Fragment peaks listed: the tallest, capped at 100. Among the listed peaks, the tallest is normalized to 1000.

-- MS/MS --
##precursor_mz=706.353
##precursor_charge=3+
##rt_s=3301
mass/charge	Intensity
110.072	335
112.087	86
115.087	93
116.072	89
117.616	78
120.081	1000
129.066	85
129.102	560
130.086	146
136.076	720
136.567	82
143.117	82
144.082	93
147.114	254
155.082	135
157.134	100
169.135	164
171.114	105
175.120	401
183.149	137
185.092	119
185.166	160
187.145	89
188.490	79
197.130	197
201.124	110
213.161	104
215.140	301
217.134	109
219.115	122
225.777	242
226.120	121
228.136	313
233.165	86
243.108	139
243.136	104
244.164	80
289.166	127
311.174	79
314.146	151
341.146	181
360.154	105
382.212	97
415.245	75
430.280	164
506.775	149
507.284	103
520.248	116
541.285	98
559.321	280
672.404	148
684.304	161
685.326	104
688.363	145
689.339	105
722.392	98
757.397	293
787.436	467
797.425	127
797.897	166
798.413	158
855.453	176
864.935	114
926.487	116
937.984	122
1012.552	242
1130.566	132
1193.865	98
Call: AGNAIEELYGSPQDIEGVVR - high
Mods: none
Chemical formula: C91H145N25O33
Monoisotopic mass: 2116.0437 Da
Explained intensity: 31%
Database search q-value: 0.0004
Neutral mass: 2116.037 Da
Order not fixed by the main ion series: A1-G2, I5-E7, Y9-S11, P12-Q13, G17-V19
Fragment annotation: 112.087 -> immonium R-NH3, 129.066 -> b2, 136.076 -> immonium Y, 175.120 -> y1, 243.108 -> b3, 314.146 -> b4, 341.146 -> int PQD, 430.280 -> y4, 506.775 -> y9²⁺, 541.285 -> y10-H2O²⁺, 559.321 -> y5, 672.404 -> y6, 685.326 -> b7, 787.436 -> y7, 798.413 -> b8, 937.984 -> y17²⁺, 1012.552 -> y9

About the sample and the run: Digestion enzyme: trypsin. Peptides were fragmented with HCD.